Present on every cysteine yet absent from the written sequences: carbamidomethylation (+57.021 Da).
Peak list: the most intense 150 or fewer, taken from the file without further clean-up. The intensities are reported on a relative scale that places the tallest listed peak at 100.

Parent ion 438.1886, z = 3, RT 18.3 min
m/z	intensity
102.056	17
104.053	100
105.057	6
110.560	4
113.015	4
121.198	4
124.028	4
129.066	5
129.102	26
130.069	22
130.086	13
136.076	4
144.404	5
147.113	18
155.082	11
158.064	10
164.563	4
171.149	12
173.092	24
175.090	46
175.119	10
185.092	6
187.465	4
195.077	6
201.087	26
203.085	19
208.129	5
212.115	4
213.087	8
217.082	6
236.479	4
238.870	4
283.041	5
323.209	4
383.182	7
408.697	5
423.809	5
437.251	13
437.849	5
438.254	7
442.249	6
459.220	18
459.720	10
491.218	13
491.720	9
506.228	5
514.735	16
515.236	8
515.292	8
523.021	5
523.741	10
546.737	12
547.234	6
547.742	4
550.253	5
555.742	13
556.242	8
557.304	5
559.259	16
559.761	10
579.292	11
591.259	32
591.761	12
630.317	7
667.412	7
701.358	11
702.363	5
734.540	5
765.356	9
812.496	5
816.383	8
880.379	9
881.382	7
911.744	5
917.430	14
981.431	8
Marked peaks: 102.056 -> imm E | 104.053 -> imm M | 105.057 -> imm M 13C | 129.102 -> y(1)-H2O | 130.069 -> y(2)-NH3++ | 130.086 -> y(1)-NH3 | 147.113 -> y(1) | 173.092 -> int AE-CO | 175.090 -> a(2) | 201.087 -> int AE | 203.085 -> b(2) | 217.082 -> int TD | 383.182 -> y(6)++ | 459.220 -> y(8)-CH4SO++ | 459.720 -> y(8)-CH4SO++ 13C | 491.218 -> y(8)++ | 491.720 -> y(8)++ 13C | 515.292 -> y(4)-CH4SO | 523.741 -> y(9)-CH4SO++ | 546.737 -> y(9)-H2O++ | 547.234 -> y(9)-H2O++ 13C | 555.742 -> y(9)++ | 556.242 -> y(9)++ 13C | 559.259 -> y(10)-CH4SO++ | 559.761 -> y(10)-CH4SO++ 13C | 579.292 -> y(4) | 591.259 -> y(10)++ | 591.761 -> y(10)++ 13C | 630.317 -> y(5)-CH4SO | 701.358 -> y(6)-CH4SO | 702.363 -> y(6)-CH4SO 13C | 765.356 -> y(6) | 816.383 -> y(7)-CH4SO | 880.379 -> y(7) | 881.382 -> y(7) 13C | 917.430 -> y(8)-CH4SO | 981.431 -> y(8)
Peptide: MAETDADRM(+15.99)EK - 0.99
PTMs: oxidation on M9
Formula: C50H85N15O22S2
Theoretical neutral mass: 1311.5435 Da
Matched intensity: 71%
Bond coverage: 7 of 10
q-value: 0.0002
Precursor neutral mass: 1311.544 Da
Order taken from the database: A6-D7, R8-E10

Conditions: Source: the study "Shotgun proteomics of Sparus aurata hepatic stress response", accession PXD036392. The origin of the sample is Sparus aurata. Enzyme: trypsin. The instrument in this experiment was Q Exactive.